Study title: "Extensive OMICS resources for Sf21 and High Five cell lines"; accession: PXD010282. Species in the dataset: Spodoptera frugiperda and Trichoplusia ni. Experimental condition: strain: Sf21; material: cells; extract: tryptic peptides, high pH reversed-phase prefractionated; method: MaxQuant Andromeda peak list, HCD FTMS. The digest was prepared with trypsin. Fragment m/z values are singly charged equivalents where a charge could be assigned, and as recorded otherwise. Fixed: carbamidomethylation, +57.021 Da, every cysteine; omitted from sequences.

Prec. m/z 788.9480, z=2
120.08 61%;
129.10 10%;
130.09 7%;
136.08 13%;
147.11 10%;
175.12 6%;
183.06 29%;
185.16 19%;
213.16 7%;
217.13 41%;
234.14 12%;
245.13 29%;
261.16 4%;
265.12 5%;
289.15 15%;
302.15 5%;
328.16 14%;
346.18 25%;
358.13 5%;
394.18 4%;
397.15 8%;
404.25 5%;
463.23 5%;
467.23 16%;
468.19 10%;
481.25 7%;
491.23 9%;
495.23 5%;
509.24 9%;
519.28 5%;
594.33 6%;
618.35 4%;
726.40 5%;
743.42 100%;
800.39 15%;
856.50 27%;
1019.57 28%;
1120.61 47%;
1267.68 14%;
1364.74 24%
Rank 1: IVPFTYLPFGLGPR
Certainty: firm
Error: +0.1 ppm
Explained intensity: 71%
Cleavages seen: 7 of 13
Measured neutral mass: 1575.881 Da
Residues the ladder does not order: I1-V2, P8-P13
Fragment matches:
120.08	Imm-F
136.08	Imm-Y
175.12	y1
185.16	a2
213.16	b2
217.13	PF-CO internal
245.13	PF internal
265.12	TY internal
302.15	PFG internal
328.16	PFT-H2O internal
346.18	PFT internal
509.24	PFTY internal
726.40	y7-NH3
743.42	y7
856.50	y8
1019.57	y9
1120.61	y10
1267.68	y11
1364.74	y12